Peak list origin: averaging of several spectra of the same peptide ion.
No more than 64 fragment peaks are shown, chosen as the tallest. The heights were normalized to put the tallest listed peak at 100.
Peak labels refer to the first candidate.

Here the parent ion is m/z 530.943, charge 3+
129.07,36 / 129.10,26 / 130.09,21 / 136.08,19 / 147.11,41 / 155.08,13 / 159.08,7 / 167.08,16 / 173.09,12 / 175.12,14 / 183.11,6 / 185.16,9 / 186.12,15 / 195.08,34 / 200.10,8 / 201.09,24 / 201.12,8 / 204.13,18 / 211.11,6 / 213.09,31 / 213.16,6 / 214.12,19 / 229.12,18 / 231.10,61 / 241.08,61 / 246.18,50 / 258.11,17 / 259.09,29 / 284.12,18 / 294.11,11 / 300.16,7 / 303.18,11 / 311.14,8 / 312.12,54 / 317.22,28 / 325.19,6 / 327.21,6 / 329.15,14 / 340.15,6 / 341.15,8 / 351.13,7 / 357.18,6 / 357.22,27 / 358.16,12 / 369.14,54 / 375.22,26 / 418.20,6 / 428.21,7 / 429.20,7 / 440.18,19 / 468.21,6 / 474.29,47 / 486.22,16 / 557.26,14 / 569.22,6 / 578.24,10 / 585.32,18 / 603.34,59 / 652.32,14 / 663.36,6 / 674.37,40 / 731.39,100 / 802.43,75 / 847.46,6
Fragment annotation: y1 +R (175.12), y3 +GA (303.18), y4 +D (418.20), y6 +PH (652.32), b6 (663.36), immonium Y (136.08)
Leading candidate: GNIHLQIYPHDGAR
Conf.: probable
Alternative assignments: none found
Modified residues: none
Chemical formula: C70H107N23O20
Matched intensity: 5%
Cleavages seen: 5 of 13
Order not fixed by the main ion series: G1-Q6, I7-Y8, P9-H10, G12-A13

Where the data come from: Material from Escherichia coli was analysed. These are HCD spectra.